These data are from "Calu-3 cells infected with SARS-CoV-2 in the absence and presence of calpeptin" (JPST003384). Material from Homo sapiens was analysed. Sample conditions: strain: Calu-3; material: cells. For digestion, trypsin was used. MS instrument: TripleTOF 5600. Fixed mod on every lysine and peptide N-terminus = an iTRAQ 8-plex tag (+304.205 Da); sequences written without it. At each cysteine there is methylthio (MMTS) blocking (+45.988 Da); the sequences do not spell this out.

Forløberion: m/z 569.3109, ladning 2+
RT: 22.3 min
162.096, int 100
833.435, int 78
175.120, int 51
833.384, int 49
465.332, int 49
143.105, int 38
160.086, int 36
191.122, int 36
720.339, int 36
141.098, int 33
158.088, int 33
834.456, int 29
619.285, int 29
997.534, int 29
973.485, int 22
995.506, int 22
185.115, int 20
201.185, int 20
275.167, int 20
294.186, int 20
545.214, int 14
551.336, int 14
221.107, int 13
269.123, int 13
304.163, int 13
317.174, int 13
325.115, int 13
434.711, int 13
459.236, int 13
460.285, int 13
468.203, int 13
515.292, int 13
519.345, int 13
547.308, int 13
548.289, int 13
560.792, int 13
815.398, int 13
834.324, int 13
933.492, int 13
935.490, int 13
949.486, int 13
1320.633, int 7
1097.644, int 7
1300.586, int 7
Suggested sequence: ITGNSGER
Assignment confidence: highly likely, 95%
Matched intensity: 18%
Cleavages seen: 4 of 7
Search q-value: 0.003
Protein: Copper chaperone for superoxide dismutase (CCS, O14618)
Fragment ions: 175.120 [y1], 304.163 [y2], 519.345 [b2], 560.792 [precursor-NH3++], 619.285 [y6], 720.339 [y7], 834.456 [b6]